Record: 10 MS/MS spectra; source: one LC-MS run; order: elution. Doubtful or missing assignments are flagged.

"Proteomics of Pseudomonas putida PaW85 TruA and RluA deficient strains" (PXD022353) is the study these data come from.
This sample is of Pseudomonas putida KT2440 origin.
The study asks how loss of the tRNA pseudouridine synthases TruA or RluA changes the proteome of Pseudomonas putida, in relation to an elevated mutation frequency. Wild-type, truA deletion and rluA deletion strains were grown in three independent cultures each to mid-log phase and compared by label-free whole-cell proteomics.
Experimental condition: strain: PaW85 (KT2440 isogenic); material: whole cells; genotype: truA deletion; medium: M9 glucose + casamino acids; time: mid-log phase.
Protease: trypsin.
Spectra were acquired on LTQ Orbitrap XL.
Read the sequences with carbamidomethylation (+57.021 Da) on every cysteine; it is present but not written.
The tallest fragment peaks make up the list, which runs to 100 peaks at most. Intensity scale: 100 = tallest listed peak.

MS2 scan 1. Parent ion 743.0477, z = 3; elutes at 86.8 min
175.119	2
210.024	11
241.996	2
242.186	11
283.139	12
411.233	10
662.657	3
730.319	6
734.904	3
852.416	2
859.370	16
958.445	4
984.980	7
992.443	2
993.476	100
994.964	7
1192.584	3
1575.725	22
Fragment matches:
y1 175.119
b2 242.186
PGQ internal 283.139
KPGQ internal 411.233
y17(3+) 662.657
y6 730.319
y14(2+) 852.416
y7 859.370
y8 958.445
y17-17(2+) 984.980
y17(2+) 993.476
y13 1575.725
Likeliest peptide: LKPGQKPQQTYVEQCLN(-17.03)GR
Confidence: unlikely
Runners-up: LKPGQKPQQTYVEQ(-17.03)CLNGR, unlikely
These differ only in where the modification sits.

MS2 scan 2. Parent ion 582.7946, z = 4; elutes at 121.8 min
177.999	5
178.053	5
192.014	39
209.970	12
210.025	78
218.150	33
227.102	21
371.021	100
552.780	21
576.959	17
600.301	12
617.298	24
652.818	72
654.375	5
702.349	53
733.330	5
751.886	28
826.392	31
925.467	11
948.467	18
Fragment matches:
y2 218.150
PQ(+0.98) internal 227.102
y11(2+) 552.780
y17(3+) 576.959
b6 600.301
y12(2+) 617.298
y13(2+) 652.818
y14(2+) 702.349
y7 733.330
y15(2+) 751.886
b8 826.392
b9 925.467
y9 948.467
Likeliest peptide: EKVDGAPQ(+0.98)VVAEGVSKEAAEDAK
Confidence: probable
Precursor mass error: +0.0 ppm; Explained intensity: 59%; Backbone bonds with an ion: 9 of 22; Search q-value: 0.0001; Source protein: Large ribosomal subunit protein bL12 (rplL, P0A157)

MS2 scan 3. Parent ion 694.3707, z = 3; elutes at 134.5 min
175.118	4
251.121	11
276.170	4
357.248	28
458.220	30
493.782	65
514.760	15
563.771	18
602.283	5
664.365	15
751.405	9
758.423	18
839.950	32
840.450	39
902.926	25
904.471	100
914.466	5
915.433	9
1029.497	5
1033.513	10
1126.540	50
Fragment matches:
y10(2+) 563.771
y6 664.365
y7 751.405
b8 840.450
y8 914.466
y9 1029.497
y10 1126.540
Likeliest peptide: QQGKVEAVLPDYSPYVSAK selected as M+2
Confidence: probable
Explained intensity: 28%; Backbone bonds with an ion: 6 of 18; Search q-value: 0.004; Source protein: Taurine ABC transporter periplasmic binding subunit (tauA, Q88RA0)

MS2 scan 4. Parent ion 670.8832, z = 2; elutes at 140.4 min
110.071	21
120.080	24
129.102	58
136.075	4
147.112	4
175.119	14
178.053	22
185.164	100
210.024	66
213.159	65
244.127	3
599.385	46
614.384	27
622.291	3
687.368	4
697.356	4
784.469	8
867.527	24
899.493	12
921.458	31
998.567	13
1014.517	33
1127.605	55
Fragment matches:
y1 175.119
a2 185.164
b2 213.159
y5 599.385
y7 784.469
y8 899.493
y9 1014.517
y10 1127.605
Likeliest peptide: IVLDDGQPLLTR selected as M+1
Confidence: confident
Explained intensity: 52%; Backbone bonds with an ion: 6 of 11; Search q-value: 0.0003; Source protein: Multidrug efflux MFS membrane fusion protein (PP_1272, Q88NE0)

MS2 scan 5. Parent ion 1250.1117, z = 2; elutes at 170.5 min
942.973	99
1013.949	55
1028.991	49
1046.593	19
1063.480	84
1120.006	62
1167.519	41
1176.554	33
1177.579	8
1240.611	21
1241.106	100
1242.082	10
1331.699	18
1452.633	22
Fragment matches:
y16(2+) 942.973
b18(2+) 1013.949
y18(2+) 1028.991
y9 1046.593
b19(2+) 1063.480
b20(2+) 1120.006
b10 1167.519
b21(2+) 1176.554
p-18(2+) 1240.611
p-17(2+) 1241.106
y12 1331.699
b13 1452.633
Likeliest peptide: NIVDGDHRMEPGMPESFNVLIK selected as M+1
Confidence: probable
Explained intensity: 97%; Backbone bonds with an ion: 8 of 21; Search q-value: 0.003; Source protein: DNA-directed RNA polymerase subunit beta (rpoB, Q88QP2)

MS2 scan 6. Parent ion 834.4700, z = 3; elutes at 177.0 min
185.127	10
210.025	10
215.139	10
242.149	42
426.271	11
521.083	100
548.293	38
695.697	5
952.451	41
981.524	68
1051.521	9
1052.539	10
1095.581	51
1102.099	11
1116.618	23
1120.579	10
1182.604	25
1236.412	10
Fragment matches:
b2 185.127
LAG internal 242.149
b5 426.271
y19(2+) 981.524
y22(2+) 1102.099
y11 1116.618
Likeliest peptide: LALAGLPISAADKYPASLSGGMIKR selected as M+1
Confidence: possible
Runners-up: LALAGLPLSAADKYPASLSGGMIKR selected as M+1, unlikely
The I/L forms fit the peaks equally well.

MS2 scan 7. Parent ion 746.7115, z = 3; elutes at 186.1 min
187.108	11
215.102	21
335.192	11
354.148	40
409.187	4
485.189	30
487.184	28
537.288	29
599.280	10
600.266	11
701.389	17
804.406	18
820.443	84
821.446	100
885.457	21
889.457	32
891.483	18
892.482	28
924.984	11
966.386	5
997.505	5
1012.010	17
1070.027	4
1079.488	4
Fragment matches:
a2 187.108
b2 215.102
y3 335.192
y13(2+) 804.406
y15(2+) 889.457
y16(2+) 924.984
y18(2+) 1012.010
Likeliest peptide: VDSSAGLLMIEDERWTVTSK selected as M+1
Confidence: probable
Explained intensity: 21%; Backbone bonds with an ion: 5 of 19; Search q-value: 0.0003; Source protein: Uncharacterized protein (PP_3705, Q88GL6)

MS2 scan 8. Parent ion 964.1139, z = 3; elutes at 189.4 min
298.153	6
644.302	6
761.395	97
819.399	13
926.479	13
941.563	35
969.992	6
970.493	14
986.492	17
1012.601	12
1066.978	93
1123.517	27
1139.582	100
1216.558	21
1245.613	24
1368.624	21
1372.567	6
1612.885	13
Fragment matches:
b6 644.302
y7 761.395
y20(2+) 1066.978
y21(2+) 1123.517
y22(2+) 1216.558
y13 1368.624
Likeliest peptide: LASGEWIGCFGLTEPNHGSDPGSMITR selected as M+1
Confidence: possible
Runners-up: LASGEWIGCFGLTEPNHGSDPGAM(+15.99)ITR selected as M+1, unlikely
The fragments do not clearly separate these candidates.

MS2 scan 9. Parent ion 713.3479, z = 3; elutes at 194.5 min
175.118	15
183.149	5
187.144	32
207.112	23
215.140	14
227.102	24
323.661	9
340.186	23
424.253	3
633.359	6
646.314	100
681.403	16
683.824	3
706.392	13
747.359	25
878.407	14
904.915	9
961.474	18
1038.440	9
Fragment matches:
y1 175.118
IT-28 internal 187.144
a2 207.112
IT internal 215.140
PE internal 227.102
y6(2+) 323.661
PEL internal 340.186
y6 646.314
y7 747.359
y8 878.407
y9 1038.440
Likeliest peptide: AYPELPITLTCMTPTGSER selected as M+1
Confidence: probable
Explained intensity: 80%; Backbone bonds with an ion: 5 of 18; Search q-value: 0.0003; Source protein: 3-deoxy-D-manno-octulosonic acid transferase (waaA, Q88D99)

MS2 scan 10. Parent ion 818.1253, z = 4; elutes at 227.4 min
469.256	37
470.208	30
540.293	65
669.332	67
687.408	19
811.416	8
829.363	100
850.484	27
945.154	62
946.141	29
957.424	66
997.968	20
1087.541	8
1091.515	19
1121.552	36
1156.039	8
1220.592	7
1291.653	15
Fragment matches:
y3 469.256
y7-18(2+) 470.208
y4 540.293
y5 669.332
y6 829.363
y7 957.424
b19(2+) 1091.515
b20(2+) 1156.039
Likeliest peptide: IDEKNMEGGN(+0.98)SLLLHLDDWEQCEAFFR selected as M+2
Confidence: unlikely
Runners-up: IDEKN(+0.98)MEGGNSLLLHLDDWEQCEAFFR selected as M+2, unlikely; IDEKNMEGGNSLLLHLDDWEQCEAFFR selected as M+3, unlikely
Deamidation and a 13C precursor both add about 1 Da.